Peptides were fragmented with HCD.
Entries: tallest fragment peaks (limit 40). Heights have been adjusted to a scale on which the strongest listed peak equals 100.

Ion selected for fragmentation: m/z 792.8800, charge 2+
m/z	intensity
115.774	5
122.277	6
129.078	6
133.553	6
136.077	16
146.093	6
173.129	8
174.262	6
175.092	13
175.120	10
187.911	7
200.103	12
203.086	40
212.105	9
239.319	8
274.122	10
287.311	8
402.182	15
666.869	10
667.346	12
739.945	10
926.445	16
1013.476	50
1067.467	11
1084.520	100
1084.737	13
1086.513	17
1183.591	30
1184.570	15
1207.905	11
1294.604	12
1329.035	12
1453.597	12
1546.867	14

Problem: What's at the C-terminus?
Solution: R (arginine).

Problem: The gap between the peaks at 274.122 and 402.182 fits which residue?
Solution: For a gap of 128.060, the match is glutamine (Q), with residue mass 128.059.

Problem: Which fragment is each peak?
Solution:
  175.12 y1
  667.35 y5
  926.45 y8
  1013.48 y9
  1084.52 y10
  1183.59 y11
  203.09 b2
  274.12 b3
  402.18 b4
  175.09 a2
  200.10 AQ internal
  136.08 immonium Y

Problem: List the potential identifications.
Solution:
* MAAQVASGMAYLESR | probable, 90%

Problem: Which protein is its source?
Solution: Tyrosine-protein kinase FRK (FRK, P42685), residues 334 to 348.

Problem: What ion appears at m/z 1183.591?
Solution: The signal at m/z 1183.591 is annotated y11: the last 11 residues (VASGMAYLESR), charge 1+.